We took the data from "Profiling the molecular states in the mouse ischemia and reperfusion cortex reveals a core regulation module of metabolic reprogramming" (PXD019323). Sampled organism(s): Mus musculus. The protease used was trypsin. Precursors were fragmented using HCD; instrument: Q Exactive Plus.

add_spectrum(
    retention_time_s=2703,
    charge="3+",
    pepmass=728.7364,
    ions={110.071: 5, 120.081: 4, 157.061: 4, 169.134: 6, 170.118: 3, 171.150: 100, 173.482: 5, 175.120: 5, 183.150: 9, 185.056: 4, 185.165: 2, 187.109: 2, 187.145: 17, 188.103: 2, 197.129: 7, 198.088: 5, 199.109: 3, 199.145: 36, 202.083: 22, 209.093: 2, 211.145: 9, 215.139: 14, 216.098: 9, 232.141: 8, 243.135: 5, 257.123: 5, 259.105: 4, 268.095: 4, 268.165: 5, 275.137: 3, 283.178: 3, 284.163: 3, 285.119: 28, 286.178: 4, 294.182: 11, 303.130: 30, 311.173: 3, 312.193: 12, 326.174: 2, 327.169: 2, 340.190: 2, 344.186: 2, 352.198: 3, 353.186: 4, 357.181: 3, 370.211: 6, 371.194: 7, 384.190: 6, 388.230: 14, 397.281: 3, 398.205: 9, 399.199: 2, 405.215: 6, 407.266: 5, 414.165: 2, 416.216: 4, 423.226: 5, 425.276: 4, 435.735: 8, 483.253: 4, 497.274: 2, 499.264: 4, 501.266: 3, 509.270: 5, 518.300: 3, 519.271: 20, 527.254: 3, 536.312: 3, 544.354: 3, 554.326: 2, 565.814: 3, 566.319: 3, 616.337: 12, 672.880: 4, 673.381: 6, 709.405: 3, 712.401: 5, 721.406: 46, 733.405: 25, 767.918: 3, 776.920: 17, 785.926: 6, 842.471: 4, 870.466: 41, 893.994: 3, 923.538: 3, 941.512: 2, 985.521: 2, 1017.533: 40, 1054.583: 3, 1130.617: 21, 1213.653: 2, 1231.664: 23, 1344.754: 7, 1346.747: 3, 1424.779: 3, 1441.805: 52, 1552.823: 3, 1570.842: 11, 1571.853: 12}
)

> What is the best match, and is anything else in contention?
  VVSNTIEPLTLFHK[hydroxyisobutyryl]MGVGR: 0.90

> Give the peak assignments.
110.071 [Imm-H], 120.081 [Imm-F], 171.150 [a2], 175.120 [y1], 183.150 [int(PL-CO)], 187.109 [int(VS)], 187.145 [int(TI-CO)], 188.103 [int(NT-CO)], 197.129 [int(TI-H2O)], 198.088 [int(NT-H2O)], 199.145 [b2], 202.083 [int(SN)], 211.145 [int(PL)], 215.139 [int(TI)], 216.098 [int(NT)], 232.141 [y2], 243.135 [int(IE)], 268.165 [b3-H2O], 285.119 [int(SNT-H2O)], 286.178 [b3], 294.182 [int(PLT-H2O)], 303.130 [int(SNT)], 312.193 [int(PLT)], 340.190 [int(IEP)], 352.198 [int(HK[hydroxyisobutyryl])], 388.230 [y4], 416.216 [int(SNTI)], 425.276 [int(PLTL)], 435.735 [y7 2+], 483.253 [b5-H2O], 501.266 [b5], 509.270 [y8 2+], 519.271 [y5], 565.814 [y9 2+], 566.319 [y9 2+ isotope], 616.337 [y10 2+], 672.880 [y11 2+], 673.381 [y11 2+ isotope], 709.405 [int(PLTLFH)], 712.401 [y12-H2O 2+], 721.406 [y12 2+], 733.405 [y6], 776.920 [y13-H2O 2+], 785.926 [y13 2+], 842.471 [y14 2+], 870.466 [y7], 1017.533 [y8], 1054.583 [b10], 1130.617 [y9], 1213.653 [y10-H2O], 1231.664 [y10], 1344.754 [y11], 1424.779 [y12-NH3], 1441.805 [y12], 1552.823 [y13-H2O], 1570.842 [y13], 1571.853 [y13 isotope]

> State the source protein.
Microtubule-associated protein 1A (Map1a, Q9QYR6), residues 179 to 197.